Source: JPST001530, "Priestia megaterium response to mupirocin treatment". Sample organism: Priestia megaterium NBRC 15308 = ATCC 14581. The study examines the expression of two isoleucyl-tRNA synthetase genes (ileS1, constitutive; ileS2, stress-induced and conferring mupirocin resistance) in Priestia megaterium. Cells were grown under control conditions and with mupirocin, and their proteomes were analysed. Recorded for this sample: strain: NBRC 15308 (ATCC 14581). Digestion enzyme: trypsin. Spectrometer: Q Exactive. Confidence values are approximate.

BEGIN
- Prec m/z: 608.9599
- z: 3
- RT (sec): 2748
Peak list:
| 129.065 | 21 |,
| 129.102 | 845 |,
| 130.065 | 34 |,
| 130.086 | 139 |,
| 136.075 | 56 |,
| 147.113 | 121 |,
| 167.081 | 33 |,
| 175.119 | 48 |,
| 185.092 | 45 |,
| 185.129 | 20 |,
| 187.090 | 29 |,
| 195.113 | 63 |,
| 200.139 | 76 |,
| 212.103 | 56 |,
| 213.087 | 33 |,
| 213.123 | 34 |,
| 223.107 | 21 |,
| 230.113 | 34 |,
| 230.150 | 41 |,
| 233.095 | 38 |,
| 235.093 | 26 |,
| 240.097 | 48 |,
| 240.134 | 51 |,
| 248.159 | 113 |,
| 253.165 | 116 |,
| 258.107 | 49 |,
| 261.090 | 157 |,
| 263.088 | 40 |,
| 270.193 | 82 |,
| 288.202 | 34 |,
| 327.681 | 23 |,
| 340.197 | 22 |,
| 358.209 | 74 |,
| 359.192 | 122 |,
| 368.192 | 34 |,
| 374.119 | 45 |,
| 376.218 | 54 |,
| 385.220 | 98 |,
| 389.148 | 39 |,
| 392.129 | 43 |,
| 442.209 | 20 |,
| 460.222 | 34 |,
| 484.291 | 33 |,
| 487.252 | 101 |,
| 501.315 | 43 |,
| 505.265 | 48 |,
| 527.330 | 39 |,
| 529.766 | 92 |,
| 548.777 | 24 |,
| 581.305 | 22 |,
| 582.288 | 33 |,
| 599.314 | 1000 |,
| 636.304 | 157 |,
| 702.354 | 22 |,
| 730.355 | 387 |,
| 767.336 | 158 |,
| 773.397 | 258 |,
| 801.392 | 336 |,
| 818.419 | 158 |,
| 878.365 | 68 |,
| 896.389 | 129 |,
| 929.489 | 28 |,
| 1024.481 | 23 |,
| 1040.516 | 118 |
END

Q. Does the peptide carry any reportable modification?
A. None to report.

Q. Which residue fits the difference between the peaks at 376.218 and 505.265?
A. A difference of 129.047 is observed; it matches glutamate (E), residue mass 129.043.

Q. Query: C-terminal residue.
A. Lysine, K.

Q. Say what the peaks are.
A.
* 147.11 = y1+ +K
* 248.16 = y2+ +T
* 376.22 = y3+ +Q
* 505.27 = y4+ +E
* 636.30 = y5+ +M
* 767.34 = y6+ +M
* 896.39 = y7+ +E
* 1024.48 = y8+ +K
* 270.19 = b2+ +IR
* 385.22 = b3+ +D
* 484.29 = b4+ +V
* 599.31 = b5+ +D
* 730.36 = b6+ +M
* 801.39 = b7+ +A
* 929.49 = b8+ +K
* 529.77 = b9++ +E
* 129.10 = y1-H2O+
* 130.09 = y1-NH3+
* 230.15 = y2-H2O+
* 358.21 = y3-H2O+
* 359.19 = y3-NH3+
* 487.25 = y4-H2O+
* 878.37 = y7-H2O+
* 253.17 = b2-NH3+
* 368.19 = b3-NH3+
* 581.31 = b5-H2O+
* 582.29 = b5-NH3+
* 1040.52 = b9-H2O+
* 773.40 = a7+
* 200.14 = internal-AK
* 212.10 = internal-QT-H2O
* 230.11 = internal-QT
* 233.10 = internal-EM-CO
* 235.09 = internal-MM-CO
* 240.10 = internal-EQ-H2O
* 258.11 = internal-EQ
* 261.09 = internal-EM
* 263.09 = internal-MM
* 374.12 = internal-EMM-H2O
* 389.15 = internal-MEQ
* 392.13 = internal-EMM
* 460.22 = internal-MAKE

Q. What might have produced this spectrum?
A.
1. IRDVDMAKEMMEQTK, confident, 99%

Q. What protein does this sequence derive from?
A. Flagellin (hag, A0ABD4WR90), residues 233 to 247.

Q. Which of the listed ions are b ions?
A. b2, b3, b4, b5, b6, b7, b8 and b9.

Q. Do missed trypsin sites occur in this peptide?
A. Missed sites: 2, after R2 and K8.